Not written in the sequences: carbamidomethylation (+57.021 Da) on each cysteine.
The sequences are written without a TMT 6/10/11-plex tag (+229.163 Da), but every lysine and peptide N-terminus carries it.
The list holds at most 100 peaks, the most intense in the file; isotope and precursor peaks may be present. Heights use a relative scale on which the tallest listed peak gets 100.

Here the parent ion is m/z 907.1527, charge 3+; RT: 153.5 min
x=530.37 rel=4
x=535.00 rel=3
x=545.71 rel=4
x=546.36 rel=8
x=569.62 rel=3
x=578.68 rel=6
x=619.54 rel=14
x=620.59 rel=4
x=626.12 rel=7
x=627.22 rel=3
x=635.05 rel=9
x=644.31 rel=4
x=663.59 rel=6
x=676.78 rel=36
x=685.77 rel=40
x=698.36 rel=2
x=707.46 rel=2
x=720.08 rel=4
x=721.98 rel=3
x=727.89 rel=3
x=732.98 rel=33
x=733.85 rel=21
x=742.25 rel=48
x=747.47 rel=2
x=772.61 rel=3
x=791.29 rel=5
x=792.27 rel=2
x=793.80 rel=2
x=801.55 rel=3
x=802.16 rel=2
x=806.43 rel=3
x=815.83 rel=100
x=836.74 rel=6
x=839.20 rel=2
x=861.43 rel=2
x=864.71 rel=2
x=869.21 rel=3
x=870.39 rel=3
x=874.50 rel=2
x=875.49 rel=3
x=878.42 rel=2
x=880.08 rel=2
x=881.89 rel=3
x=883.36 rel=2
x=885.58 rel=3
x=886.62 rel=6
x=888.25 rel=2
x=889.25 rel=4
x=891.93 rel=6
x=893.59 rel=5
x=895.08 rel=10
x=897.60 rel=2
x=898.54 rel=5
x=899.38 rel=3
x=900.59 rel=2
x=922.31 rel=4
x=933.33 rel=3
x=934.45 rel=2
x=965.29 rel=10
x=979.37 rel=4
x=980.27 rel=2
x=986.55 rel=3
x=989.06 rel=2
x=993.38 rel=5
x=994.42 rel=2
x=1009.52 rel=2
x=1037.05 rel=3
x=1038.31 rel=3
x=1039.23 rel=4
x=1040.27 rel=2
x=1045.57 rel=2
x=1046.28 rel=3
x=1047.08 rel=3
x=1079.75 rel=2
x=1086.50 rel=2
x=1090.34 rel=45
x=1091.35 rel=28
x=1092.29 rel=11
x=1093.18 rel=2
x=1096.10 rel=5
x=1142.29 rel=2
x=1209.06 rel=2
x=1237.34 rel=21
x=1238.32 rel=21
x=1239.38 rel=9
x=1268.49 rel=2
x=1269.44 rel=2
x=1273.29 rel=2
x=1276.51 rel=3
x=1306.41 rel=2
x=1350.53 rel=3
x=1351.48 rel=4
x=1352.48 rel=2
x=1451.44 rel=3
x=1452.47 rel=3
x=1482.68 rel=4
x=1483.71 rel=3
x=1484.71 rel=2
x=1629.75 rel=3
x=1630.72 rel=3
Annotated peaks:
644.31: y5
791.29: y6
922.31: y7
993.38: y8
1090.34: y9
1237.34: y10
619.54: y10++
1350.53: y11
1451.44: y12
635.05: b11++
685.77: b12++
1482.68: b13
742.25: b13++
1629.75: b14
815.83: b14++
965.29: b17++
732.98: b13-H2O++
676.78: b12-H2O++ or b12-NH3++
792.27: y6 13C
994.42: y8 13C
1091.35: y9 13C
1238.32: y10 13C
1452.47: y12 13C
1483.71: b13 13C
1630.72: b14 13C
Plausible peptides:
1. GRPIVSASASLTIFPAMFNPEER [confident, 99%]
Modified residues: only the fixed ones
Elemental formula: C119[13C]4H196N31[15N]O35S
Precursor mass error: -0.1 ppm
Backbone bonds with an ion: 8 of 22
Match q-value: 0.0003
Protein match: Integrin alpha-5 (ITGA5, P08648)
Neutral mass: 2718.436 Da

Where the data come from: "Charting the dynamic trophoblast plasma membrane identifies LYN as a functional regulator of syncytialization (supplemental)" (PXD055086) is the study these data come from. Species of origin: Homo sapiens. Conditions of this sample: extract: streptavidin enrichment of proximity-biotinylated plasma membrane proteins. Digestion was done with trypsin. Instrument: Orbitrap Fusion Lumos; fragmentation: CID. Fragment tolerance: 0.5 m/z.